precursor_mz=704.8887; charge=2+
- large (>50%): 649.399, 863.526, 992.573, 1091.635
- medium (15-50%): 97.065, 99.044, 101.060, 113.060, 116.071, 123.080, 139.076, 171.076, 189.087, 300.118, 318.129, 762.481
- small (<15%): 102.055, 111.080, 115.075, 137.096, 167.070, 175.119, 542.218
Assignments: y1 +R = 175.12, y5 = 649.40, y6 +L = 762.48, y7 +T = 863.53, y8 +E = 992.57, y9 +V = 1091.64, b2 +ST = 189.09, b3 +E = 318.13, b2-H2O = 171.08, b3-H2O = 300.12, imm E = 102.06
Putative IDs:
- STEVETLFLITR: 99%
PTMs: none | Chemical formula: C63H105N15O21 | Theoretical neutral mass: 1407.7609 Da | Precursor error: +1.3 ppm | Organism: Chlamydomonas reinhardtii | Measured neutral mass: 1407.763 Da | Residues whose order the peaks leave open: S1-T2, F8-T11

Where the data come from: Sample origin: Chlamydomonas reinhardtii. Sample conditions: material: soluble secretome of mating gametes; extract: SDS-PAGE gel slice, tryptic digest. The peptides result from digestion with trypsin. These spectra were measured on Orbitrap Fusion.